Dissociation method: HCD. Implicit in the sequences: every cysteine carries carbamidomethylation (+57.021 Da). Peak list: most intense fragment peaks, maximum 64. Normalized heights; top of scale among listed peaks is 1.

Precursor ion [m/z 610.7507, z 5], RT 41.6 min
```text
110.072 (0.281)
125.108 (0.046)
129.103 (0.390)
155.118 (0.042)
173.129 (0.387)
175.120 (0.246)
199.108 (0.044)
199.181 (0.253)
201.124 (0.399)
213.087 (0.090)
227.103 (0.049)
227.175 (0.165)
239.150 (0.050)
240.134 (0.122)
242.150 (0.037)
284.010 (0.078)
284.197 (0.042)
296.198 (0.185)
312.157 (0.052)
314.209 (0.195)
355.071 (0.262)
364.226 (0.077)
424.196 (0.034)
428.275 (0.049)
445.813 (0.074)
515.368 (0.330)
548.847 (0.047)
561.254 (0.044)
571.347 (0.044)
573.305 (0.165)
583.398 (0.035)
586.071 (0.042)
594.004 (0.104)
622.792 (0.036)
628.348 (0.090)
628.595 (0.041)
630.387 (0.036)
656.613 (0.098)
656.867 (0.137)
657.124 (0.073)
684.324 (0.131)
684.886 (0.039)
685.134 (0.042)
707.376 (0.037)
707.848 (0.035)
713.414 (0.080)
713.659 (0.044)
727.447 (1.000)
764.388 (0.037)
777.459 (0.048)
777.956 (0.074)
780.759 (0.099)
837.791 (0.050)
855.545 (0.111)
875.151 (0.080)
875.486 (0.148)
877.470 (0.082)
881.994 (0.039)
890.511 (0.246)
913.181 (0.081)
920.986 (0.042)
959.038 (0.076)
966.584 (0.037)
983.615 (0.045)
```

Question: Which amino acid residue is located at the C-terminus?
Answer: That is arginine (R).

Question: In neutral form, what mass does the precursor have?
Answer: 3048.717 Da, the result of (m/z minus 1.00728) times 5.

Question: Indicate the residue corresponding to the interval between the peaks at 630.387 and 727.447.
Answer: The separation is 97.060, consistent with proline (P) at residue mass 97.053.

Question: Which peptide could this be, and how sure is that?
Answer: {"LSLLLGIHSAQHPETQLDLQKPDVIKR": 0.99}

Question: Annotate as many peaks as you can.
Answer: y6 at 727.447 | b2 at 201.124 | a2 at 173.129 | y4 at 515.368 | H immonium at 110.072 | internal-LL-28 at 199.181 | y1 at 175.120 | y15(2+) at 890.511 | b3 at 314.209 | b3-18 at 296.198 | internal-LL at 227.175 | y23(3+) M+1 at 875.486 | internal-PETQLD at 684.324 | y7 at 855.545 | y15(3+) at 594.004 | y20(3+) at 780.759 | internal-PD at 213.087 | y23(3+) at 875.151 | y6(2+) at 364.226 | y16(2+) at 959.038 | y13(2+) M+1 at 777.956 | internal-PDV at 312.157 | internal-PE at 227.103 | y7(2+) at 428.275 | y13(2+) at 777.459 | y9(2+) at 548.847 | y8 at 983.615 | internal-PE-28 at 199.108 | internal-LLG at 284.197 | y15-17(2+) at 881.994 | y8-17 at 966.584 | internal-QL at 242.150 | y5 at 630.387 | internal-HSAQ at 424.196

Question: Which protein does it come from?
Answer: Centrosomal protein of 85 kDa (CEP85, Q6P2H3), residues 702 to 728.

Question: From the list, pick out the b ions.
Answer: b2 and b3.

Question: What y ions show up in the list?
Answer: y1, y4, y5, y6, y7, y8, y9, y13, y15, y16, y20 and y23.